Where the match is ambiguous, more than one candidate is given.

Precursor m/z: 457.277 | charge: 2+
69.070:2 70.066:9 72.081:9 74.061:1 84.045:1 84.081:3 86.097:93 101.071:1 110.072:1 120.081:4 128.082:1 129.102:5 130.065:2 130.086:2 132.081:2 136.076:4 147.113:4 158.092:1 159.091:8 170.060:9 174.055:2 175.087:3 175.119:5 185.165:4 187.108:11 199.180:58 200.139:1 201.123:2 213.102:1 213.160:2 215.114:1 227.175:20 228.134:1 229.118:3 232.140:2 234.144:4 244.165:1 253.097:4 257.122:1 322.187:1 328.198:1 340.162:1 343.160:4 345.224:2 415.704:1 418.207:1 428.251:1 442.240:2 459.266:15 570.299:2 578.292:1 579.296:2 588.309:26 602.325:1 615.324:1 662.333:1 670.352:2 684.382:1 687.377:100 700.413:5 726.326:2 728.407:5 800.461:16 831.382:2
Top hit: IIVENLGR
Match confidence: 0.99
Modifications: none | Share of listed intensity explained: 77% | Cleavages seen: 7 of 7 | Taxon: Nitrososphaera viennensis | Neutral mass: 912.539 Da | Stretches of unproven order: none
Annotation: 175.119 y1, 232.140 y2, 345.224 y3, 459.266 y4, 588.309 y5, 687.377 y6, 800.461 y7, 227.175 b2, 158.092 y1-NH3, 215.114 y2-NH3, 328.198 y3-NH3, 442.240 y4-NH3, 570.299 y5-H2O, 670.352 y6-NH3, 199.180 a2, 185.165 IV-CO internal, 200.139 NL-CO internal, 201.123 VE-CO internal, 213.160 IV internal, 228.134 NL internal, 229.118 VE internal, 343.160 VEN internal, 72.081 immonium V, 84.045 immonium E-H2O, 86.097 immonium L/I

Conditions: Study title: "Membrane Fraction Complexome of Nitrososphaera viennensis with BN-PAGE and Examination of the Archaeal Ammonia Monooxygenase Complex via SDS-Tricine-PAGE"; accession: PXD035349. Organism: Nitrososphaera viennensis EN76. The sample: strain: EN76; material: membrane fraction; medium: freshwater medium with ammonium chloride and pyruvate; setting: continuous bioreactor culture; extract: n-dodecyl-beta-D-maltoside solubilised membrane proteins, gel bands. Digestion enzyme: trypsin. Source instrument: Q Exactive HF. Fragment peaks have been charge-reduced to 1+ wherever their charge could be determined.